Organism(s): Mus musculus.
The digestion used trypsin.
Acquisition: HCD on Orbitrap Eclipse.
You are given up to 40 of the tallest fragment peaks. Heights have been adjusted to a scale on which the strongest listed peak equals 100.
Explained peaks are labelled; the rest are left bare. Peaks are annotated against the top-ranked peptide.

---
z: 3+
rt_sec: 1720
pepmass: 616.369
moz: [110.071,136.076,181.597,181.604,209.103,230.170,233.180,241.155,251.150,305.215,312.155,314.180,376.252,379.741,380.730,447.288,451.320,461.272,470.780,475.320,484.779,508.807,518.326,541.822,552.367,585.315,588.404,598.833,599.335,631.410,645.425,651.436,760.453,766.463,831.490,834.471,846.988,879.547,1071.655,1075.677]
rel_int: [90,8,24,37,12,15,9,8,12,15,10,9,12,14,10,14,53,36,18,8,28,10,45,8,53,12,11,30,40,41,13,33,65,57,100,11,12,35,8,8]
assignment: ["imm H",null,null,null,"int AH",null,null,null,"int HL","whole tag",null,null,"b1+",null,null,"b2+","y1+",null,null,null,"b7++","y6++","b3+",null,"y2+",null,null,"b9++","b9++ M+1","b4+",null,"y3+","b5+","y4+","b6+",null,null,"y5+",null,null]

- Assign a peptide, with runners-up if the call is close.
  [+304.2071]-AAALEAHLDVTK[+304.2071], probability 99%

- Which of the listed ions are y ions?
  y1, y2, y3, y4, y5 and y6.

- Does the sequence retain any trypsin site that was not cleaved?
  Zero.